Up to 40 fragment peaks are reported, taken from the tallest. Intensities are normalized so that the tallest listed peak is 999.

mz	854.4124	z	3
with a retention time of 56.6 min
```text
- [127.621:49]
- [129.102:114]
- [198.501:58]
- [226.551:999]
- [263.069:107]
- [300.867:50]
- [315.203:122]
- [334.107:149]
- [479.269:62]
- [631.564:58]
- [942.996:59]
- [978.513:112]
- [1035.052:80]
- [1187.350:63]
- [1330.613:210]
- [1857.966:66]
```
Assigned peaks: 315.203 [y3+ +PAK], 1330.613 [y11+], 263.069 [b2+ +M(ox)D], 334.107 [b3+ +A], 129.102 [y1-H2O+]
Top hit: M(ox)DAC(cam)IAAAGILKPHTDC(cam)LEYPAK
Probability correct: 0.60
Other possibilities: none of these 0.40

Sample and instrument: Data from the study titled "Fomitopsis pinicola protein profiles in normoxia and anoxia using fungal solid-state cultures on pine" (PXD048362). Species sampled: Fomitopsis pinicola. The protease used was trypsin. Analysis was carried out on Orbitrap Exploris 480.